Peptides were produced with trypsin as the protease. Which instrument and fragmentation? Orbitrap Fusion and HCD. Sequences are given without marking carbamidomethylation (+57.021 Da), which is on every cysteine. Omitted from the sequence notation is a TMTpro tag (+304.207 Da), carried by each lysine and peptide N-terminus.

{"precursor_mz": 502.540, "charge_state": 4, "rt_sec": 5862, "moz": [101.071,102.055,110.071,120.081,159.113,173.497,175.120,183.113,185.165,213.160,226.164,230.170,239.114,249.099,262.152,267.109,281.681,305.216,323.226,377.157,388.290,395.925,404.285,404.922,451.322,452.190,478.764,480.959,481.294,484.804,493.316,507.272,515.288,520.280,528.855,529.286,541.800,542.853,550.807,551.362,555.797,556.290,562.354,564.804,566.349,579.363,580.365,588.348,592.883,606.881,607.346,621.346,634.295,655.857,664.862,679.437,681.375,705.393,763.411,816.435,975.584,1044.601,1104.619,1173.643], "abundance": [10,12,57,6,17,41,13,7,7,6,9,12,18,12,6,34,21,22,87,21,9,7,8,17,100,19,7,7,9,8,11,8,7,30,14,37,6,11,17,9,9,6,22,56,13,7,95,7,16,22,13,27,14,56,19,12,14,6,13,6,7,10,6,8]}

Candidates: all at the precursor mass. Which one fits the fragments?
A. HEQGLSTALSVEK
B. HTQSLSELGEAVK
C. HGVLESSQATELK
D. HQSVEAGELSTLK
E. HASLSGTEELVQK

A; HEQGLSTALSVEK.

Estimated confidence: 0.99
Matched peaks: 101.071 (imm(Q)), 102.055 (imm(E)), 110.071 (imm(H)), 226.164 (y1++), 281.681 (y2-H2O++), 305.216 (tag ion), 451.322 (y1), 478.764 (b6++), 520.280 (b7-H2O++), 529.286 (b7++), 555.797 (b8-H2O++), 556.290 (b8-NH3++), 562.354 (y2-H2O), 564.804 (b8++), 580.365 (y2), 621.346 (b9++), 655.857 (b10-H2O++), 664.862 (b10++), 679.437 (y3), 705.393 (b11-H2O++)